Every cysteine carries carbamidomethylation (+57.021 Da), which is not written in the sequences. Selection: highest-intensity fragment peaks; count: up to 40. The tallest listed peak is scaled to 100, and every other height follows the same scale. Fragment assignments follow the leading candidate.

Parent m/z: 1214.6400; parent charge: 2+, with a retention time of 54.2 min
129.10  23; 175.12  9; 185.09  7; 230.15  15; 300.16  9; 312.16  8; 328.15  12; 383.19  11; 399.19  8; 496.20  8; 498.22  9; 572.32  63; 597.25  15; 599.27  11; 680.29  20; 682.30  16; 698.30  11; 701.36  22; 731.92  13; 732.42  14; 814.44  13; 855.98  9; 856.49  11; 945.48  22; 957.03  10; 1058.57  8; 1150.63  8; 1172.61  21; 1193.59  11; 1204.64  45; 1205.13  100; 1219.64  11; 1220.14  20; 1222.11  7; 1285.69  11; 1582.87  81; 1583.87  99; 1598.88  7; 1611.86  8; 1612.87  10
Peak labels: y1 = 175.12, b3-H2O = 312.16, b4-H2O = 383.19, b5-H2O = 498.22, y5 = 572.32, b6-H2O = 599.27, y6 = 701.36, y7 = 814.44, y15^2+ = 855.98, y15^2+ iso1 = 856.49, y8 = 945.48, y17^2+ = 957.03, y9 = 1058.57, y10 = 1172.61, y11 = 1285.69, y14 = 1582.87, y14 iso1 = 1583.87
Putative peptide: Q(+0.98)SLADTTKPSLINIMIEPQATR (0.95)
Mods: deamidation on Q1
Share of listed intensity explained: 51%
Cleavages seen: 11 of 21
From protein: 2-hydroxyacyl-CoA lyase 1 (HACL1, Q9UJ83)
Position in protein: 544-565
Measured neutral mass: 2427.265 Da

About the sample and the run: The sample was obtained from Homo sapiens. Proteins were cut into peptides with trypsin. Spectra were acquired by HCD fragmentation.